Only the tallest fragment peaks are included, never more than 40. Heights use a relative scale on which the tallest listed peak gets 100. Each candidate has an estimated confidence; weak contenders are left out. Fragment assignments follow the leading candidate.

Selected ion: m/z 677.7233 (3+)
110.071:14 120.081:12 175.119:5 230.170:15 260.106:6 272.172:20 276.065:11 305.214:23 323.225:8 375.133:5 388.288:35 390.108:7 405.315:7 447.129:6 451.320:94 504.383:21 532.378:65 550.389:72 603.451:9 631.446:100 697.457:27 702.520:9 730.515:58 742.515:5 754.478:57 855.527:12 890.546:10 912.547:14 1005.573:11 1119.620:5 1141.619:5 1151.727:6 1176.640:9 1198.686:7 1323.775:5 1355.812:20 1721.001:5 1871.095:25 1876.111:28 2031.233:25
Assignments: y1 +K[TMTpro] at 451.320, y2 +V at 550.389, y3 +F at 697.457, y4 +G at 754.478, y5 +T at 855.527, y6 +G at 912.547, y8 +DN at 1141.619, b2 +K[TMTpro]V at 532.378, b3 +V at 631.446, b4 +V at 730.515, b5 +C[Carbamidomethyl] at 890.546, b6 +D at 1005.573, b7 +N at 1119.620, b8 +G at 1176.640, a1 at 405.315, a2 at 504.383, a3 at 603.451, a4 at 702.520, internal-VC[Carbamidomethyl] at 260.106, internal-C[Carbamidomethyl]D at 276.065, internal-VC[Carbamidomethyl]D at 375.133, internal-C[Carbamidomethyl]DN at 390.108, internal-C[Carbamidomethyl]DNG at 447.129, F immonium at 120.081, cleaved tag at 305.214
Best hit: K[TMTpro]VVVC[Carbamidomethyl]DNGTGFVK[TMTpro]
Confidence in the match: secure, 98%
Chemical formula: C78[13C]14H153N19[15N]4O25S; Calculated monoisotopic mass: 2030.1480 Da; Explained intensity: 74%; Protein: Actin-related protein 2 (Actr2, Q5M7U6); Position in protein: 7-19; Order not shown by the fragments: K1-V2

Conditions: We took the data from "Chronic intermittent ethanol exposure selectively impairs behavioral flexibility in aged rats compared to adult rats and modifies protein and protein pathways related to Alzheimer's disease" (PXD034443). Biological source: Rattus norvegicus. Experimental condition: material: hippocampus; time: young adult (8 weeks old at start); tmt mix: ethanol gavage and water gavage rats; fraction: 6. For digestion, trypsin was used. The instrument was Q Exactive HF.